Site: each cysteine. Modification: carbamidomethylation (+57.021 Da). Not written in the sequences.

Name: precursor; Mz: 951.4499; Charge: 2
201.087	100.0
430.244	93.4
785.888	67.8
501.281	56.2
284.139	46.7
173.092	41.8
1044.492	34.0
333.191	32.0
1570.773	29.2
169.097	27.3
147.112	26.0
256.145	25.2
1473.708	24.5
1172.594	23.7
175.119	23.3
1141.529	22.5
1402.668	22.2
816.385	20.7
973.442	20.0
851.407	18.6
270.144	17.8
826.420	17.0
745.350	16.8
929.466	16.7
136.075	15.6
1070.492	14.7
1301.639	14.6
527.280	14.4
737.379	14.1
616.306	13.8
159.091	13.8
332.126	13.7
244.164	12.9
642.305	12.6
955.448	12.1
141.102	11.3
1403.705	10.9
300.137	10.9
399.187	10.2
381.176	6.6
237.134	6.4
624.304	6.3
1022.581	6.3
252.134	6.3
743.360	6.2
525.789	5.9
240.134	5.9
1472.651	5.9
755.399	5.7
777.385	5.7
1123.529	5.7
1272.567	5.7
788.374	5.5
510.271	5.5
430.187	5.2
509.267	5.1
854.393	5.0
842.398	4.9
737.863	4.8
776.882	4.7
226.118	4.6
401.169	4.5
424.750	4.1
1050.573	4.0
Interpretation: AEMPATEKDLAEDAPWK, confident, 99%
Mods: none
Matched intensity: 76%
Bonds covered: 15 of 16
Protein match: Filamin-A (FLNA, P21333)
Protein positions: 26-42
Taxon: Homo sapiens
Neutral mass: 1900.885 Da
Order not shown by the fragments: A1-E2
What each peak is: 141.102 [internal PA-CO], 147.112 [y1], 159.091 [imm W], 169.097 [internal PA], 173.092 [a2], 201.087 [b2], 252.134 [internal PAT-H2O], 256.145 [internal PW-CO], 270.144 [internal PAT], 284.139 [internal PW], 300.137 [internal MPA], 332.126 [b3], 333.191 [y2], 399.187 [internal PATE], 430.244 [y3], 501.281 [y4], 527.280 [internal PATEK], 616.306 [y5], 642.305 [internal PATEKD], 745.350 [y6], 776.882 [y14-H2O++], 777.385 [y14-NH3++], 785.888 [y14++], 816.385 [y7], 842.398 [y15-H2O++], 851.407 [y15++], 929.466 [y8], 1044.492 [y9], 1172.594 [y10], 1301.639 [y11], 1402.668 [y12], 1472.651 [b14], 1473.708 [y13], 1570.773 [y14]

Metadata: Species of origin: Homo sapiens. Conditions of this sample: clinical group: rheumatoid arthritis; material: CD8+ T cells; treatment: tocilizumab; time: 4 months; method: LC-MS/MS Q Exactive. The method of fragmentation was HCD.